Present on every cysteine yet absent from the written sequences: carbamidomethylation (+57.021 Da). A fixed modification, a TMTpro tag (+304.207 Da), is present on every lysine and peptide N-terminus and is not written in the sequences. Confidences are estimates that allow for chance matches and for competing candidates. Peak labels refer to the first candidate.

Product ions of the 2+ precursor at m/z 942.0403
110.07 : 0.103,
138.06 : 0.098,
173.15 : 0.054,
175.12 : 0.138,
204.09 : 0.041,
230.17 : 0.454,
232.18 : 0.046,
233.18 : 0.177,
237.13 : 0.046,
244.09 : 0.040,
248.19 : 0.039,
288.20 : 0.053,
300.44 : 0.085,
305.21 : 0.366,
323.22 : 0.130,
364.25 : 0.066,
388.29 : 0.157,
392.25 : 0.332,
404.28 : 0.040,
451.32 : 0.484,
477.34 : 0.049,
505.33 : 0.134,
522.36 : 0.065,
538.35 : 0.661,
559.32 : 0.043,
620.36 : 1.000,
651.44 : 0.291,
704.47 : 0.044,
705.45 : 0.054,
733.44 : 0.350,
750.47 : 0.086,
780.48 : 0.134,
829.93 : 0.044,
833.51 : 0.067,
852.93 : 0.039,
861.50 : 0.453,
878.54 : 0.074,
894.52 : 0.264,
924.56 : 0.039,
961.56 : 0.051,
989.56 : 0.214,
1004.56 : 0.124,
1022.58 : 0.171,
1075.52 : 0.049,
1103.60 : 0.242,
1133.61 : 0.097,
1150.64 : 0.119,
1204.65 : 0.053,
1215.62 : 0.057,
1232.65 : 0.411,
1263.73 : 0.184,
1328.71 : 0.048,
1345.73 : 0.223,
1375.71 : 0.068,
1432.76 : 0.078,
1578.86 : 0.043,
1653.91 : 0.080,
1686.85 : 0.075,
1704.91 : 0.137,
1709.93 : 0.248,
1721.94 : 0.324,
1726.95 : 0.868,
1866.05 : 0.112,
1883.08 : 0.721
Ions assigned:
* 244.09 = internal NE
* 305.21 = cleaved tag
* 364.25 = a1
* 392.25 = b1
* 451.32 = y1
* 477.34 = a2
* 505.33 = b2
* 538.35 = y2
* 620.36 = b3
* 651.44 = y3
* 705.45 = a4
* 733.44 = b4
* 780.48 = y4
* 833.51 = a5
* 861.50 = b5
* 894.52 = y5
* 961.56 = a6
* 989.56 = b6
* 1022.58 = y6
* 1103.60 = b7
* 1133.61 = y7-NH3
* 1150.64 = y7
* 1204.65 = a8
* 1215.62 = b8-NH3
* 1232.65 = b8
* 1263.73 = y8
* 1328.71 = b9-NH3
* 1345.73 = b9
* 1432.76 = b10
* 1883.08 = prec
Putative peptide: SLDLQQNEISK
Chance of being right: 0.99
Modified residues: only the fixed ones
Molecular formula: C69[13C]14H141N17[15N]4O27
Error: +0.2 ppm
Bonds covered: 10 of 10
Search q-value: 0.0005
Observed mass: 1882.066 Da
Residues whose order the peaks leave open: none

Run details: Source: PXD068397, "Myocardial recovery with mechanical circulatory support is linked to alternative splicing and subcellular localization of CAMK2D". The origin of the sample is Homo sapiens. Protein digestion was performed with trypsin. Spectra were acquired on Q Exactive HF-X. Fragment m/z values are singly charged equivalents where a charge could be assigned, and as recorded otherwise.